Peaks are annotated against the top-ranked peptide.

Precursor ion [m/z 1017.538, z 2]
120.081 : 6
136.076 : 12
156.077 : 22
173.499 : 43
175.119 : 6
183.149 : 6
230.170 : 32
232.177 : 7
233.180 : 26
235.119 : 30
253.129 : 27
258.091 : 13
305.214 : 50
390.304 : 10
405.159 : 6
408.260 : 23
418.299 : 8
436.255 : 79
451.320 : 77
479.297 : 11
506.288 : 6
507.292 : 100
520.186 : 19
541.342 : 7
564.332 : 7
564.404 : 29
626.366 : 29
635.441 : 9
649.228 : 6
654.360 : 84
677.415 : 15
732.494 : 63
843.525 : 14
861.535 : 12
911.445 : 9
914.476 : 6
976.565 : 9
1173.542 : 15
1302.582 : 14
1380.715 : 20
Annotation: b2 507.292 | b3 654.360 | b1 436.255 | y1 451.320 | y4 732.494 | intact tag 305.214 | a3 626.366 | y2 564.404 | a1 408.260 | y9 1380.715 | internal PC(cam)FD 520.186 | b7 1173.542 | b8 1302.582 | y5-H2O 843.525 | internal PC(cam) 258.091 | y5 861.535 | a2 479.297 | b5 911.445 | y3 635.441 | y6 976.565 | Imm-F 120.081 | internal FPC(cam) 405.159 | internal PC(cam)FDE 649.228
Interpretation: (tmtpro)-MAFPC(cam)FDEPALK(tmtpro)
Estimated confidence: confident
PTMs: a TMTpro tag on the N-terminus, carbamidomethylation on C5 and a TMTpro tag on K12
Molecular formula: C81[13C]14H146N16[15N]4O24S2
Intensity explained: 72%
Bond coverage: 10 of 11
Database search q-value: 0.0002
Protein: Endoplasmic reticulum aminopeptidase 1 (Erap1, Q9JJ22)
Protein positions: 178-189
Taxon: Rattus norvegicus
Precursor neutral mass: 2033.061 Da

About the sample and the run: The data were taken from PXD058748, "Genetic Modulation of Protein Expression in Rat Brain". The sample derives from Rattus norvegicus. The sample: material: whole brain. The peptides come from proteins digested with trypsin. Fragment spectra were generated by HCD and measured on Orbitrap Fusion.